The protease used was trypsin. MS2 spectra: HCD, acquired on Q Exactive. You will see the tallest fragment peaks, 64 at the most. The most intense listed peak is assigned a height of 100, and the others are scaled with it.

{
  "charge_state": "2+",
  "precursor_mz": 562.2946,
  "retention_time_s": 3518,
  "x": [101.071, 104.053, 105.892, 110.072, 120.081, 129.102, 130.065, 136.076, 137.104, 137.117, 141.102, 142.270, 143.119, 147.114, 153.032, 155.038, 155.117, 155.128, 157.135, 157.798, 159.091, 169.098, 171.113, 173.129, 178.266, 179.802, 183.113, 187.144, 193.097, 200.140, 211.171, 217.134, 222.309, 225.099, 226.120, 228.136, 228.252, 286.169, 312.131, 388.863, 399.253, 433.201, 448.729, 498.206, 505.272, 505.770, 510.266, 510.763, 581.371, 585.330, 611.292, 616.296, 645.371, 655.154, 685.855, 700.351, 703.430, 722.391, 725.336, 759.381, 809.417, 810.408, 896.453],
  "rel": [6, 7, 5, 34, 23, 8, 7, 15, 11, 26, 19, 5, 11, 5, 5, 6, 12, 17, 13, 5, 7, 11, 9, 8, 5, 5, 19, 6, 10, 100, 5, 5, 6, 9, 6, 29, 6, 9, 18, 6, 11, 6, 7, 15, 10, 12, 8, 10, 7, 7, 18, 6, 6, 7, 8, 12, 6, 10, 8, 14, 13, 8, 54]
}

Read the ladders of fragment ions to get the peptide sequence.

Precursor record: m/z 562.2946 | charge 2+ | neutral mass 1122.575 Da.

Here is the y series, read from the C-terminus and starting from water plus a proton (19.018):
y1 155.128: +136.110 = K(+8.01)
y2 286.169: +131.041 = M
y3 399.253: +113.084 = L/I
y4 585.330: +186.077 = W
y5 722.391: +137.061 = H
y6 809.417: +87.026 = S
y7 896.453: +87.036 = S
Intact peptide (MH+) less the final y ion: 227.13 = perhaps A + R, or L/I + N, or Q + V (order unknown)

b-ion series, N-terminus onward, starting at 1.007 (a proton):
b2 228.136: +227.129 = perhaps A + R, or L/I + N, or Q + V (order unknown)
b(n) 725.336: +497.200 = a stretch of undetermined residues
Between the last b ion and the whole peptide (MH+ - H2O): 380.24 = a stretch of undetermined residues

These singly charged ions give only part of the sequence: {227.129}SSHWLMK[+8.0142]. Each L may be isoleucine.

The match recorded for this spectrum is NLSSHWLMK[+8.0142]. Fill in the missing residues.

The gap of 227.129 is NL, calculated 227.127.
Peptide mass: 1122.574 Da (calculated).

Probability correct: 0.99
Annotation:
200.140 → a2
896.453 → y7
110.072 → imm(H)
228.136 → b2
137.117 → y1-H2O
312.131 → SSH internal
155.128 → y1
498.206 → SSHW internal
809.417 → y6
505.770 → y8^2+ M+1
399.253 → y3
722.391 → y5
505.272 → y8^2+
286.169 → y2
225.099 → SH internal
725.336 → b6
104.053 → imm(M)
585.330 → y4
159.091 → imm(W)
448.729 → y7^2+